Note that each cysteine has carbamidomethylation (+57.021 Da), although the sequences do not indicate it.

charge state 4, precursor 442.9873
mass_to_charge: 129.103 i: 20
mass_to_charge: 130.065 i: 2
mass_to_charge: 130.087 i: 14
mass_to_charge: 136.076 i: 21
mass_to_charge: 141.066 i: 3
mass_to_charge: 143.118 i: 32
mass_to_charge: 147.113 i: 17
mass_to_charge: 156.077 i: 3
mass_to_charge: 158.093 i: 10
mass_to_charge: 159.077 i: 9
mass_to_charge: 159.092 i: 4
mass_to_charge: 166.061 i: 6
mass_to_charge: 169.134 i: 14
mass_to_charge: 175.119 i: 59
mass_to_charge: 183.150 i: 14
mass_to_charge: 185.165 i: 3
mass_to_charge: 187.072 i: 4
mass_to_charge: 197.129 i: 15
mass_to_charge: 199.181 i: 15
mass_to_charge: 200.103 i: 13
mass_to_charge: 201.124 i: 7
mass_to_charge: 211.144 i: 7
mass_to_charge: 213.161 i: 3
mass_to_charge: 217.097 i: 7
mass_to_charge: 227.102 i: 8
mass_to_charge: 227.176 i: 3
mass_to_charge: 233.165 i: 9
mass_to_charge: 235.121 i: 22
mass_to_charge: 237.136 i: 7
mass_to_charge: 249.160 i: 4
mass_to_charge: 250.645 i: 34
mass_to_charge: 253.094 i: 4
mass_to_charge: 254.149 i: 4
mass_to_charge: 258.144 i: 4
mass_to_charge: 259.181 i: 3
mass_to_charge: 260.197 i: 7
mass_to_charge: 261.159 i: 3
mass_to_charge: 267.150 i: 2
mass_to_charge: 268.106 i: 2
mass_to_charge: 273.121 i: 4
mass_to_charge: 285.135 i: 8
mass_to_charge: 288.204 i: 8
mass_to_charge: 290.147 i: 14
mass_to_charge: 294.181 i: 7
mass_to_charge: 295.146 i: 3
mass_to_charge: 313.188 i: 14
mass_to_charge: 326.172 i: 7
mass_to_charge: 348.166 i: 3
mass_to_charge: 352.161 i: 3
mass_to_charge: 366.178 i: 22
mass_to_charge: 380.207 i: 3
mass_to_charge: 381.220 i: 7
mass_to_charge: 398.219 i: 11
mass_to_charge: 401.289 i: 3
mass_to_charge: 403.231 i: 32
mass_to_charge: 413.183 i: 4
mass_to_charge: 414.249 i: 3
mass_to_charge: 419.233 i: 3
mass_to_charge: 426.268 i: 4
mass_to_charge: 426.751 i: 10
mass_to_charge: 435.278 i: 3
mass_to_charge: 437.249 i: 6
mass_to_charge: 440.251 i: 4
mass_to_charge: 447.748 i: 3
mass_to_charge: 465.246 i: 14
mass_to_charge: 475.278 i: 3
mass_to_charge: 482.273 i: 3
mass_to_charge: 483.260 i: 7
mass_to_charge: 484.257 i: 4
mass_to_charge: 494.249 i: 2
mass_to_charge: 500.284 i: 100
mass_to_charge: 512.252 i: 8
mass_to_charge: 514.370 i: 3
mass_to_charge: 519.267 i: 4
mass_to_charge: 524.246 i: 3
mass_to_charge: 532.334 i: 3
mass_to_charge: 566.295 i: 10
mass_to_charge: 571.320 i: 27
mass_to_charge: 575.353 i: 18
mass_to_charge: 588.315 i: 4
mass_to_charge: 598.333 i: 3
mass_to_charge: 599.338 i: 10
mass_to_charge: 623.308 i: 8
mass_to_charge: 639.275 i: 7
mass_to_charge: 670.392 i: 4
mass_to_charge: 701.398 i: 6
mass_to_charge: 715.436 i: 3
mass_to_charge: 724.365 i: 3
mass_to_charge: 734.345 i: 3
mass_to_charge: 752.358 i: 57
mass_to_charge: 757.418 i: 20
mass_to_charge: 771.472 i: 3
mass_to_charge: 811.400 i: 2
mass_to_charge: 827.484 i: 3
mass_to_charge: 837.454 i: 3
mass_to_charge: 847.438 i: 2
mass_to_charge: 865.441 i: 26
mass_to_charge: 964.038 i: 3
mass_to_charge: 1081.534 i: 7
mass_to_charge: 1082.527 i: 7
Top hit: IDHVTGEIFSVAPLDR [firm]
Monoisotopic mass: 1767.9155 Da
Backbone bonds with an ion: 12 of 15
Protein: Cadherin-17 (CDH17, Q12864)
Protein positions: 612-627
Organism: Homo sapiens
Fragment annotation:
141.066,TG-H2O internal
158.093,y1-NH3
159.077,TG internal
175.119,y1
183.150,PL-CO internal
187.072,GE internal
201.124,a2
211.144,PL internal
233.165,IF-CO internal
237.136,HV internal
250.645,y4++
253.094,DH internal
258.144,VTG internal
261.159,IF internal
273.121,y2-NH3
290.147,y2
326.172,PLD internal
348.166,b3-H2O
352.161,DHV internal
366.178,b3
403.231,y3
437.249,a4
465.246,b4
482.273,y4-H2O
483.260,y4-NH3
500.284,y4
566.295,b5
571.320,y5
670.392,y6
724.365,a7
734.345,b7-H2O
752.358,b7
757.418,y7
847.438,b8-H2O
865.441,b8
1081.534,b10-H2O

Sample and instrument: Material from Homo sapiens was analysed. Sample conditions: material: colon mucosa biopsy (sigmoid); clinical group: healthy control; method: nanoLC C18, Q Exactive Plus, positive DDA, label-free. Proteins were digested with trypsin. The data were collected using HCD fragmentation.